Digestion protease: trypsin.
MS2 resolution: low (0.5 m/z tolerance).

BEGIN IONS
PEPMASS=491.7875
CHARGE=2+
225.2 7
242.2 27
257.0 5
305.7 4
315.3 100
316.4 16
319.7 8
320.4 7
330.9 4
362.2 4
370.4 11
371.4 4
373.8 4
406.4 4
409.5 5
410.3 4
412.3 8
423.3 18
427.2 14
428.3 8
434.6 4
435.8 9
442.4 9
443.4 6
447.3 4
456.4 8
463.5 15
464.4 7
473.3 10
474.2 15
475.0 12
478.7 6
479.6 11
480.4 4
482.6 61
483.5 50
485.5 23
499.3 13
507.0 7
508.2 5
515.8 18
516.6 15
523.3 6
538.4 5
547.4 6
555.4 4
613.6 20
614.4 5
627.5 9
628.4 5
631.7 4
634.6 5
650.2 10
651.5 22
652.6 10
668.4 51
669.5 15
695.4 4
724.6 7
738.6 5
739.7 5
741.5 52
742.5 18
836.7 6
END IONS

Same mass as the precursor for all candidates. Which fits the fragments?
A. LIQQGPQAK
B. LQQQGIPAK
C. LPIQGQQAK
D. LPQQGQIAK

The answer is B. Matched b and y ions per candidate: 4 for A, 11 for B, 2 for C and 4 for D.

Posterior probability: 0.99
Marked peaks: 315.3 = y_3; 485.5 = y_5; 613.6 = y_6; 741.5 = y_7; 242.2 = b_2; 370.4 = b_3; 555.4 = b_5; 668.4 = b_6; 836.7 = b_8; 225.2 = b_2-NH3; 538.4 = b_5-NH3; 651.5 = b_6-NH3; 482.6 = parent-H2O++; 614.4 = y_6 isotope; 652.6 = b_6-NH3 isotope; 669.5 = b_6 isotope; 742.5 = y_7 isotope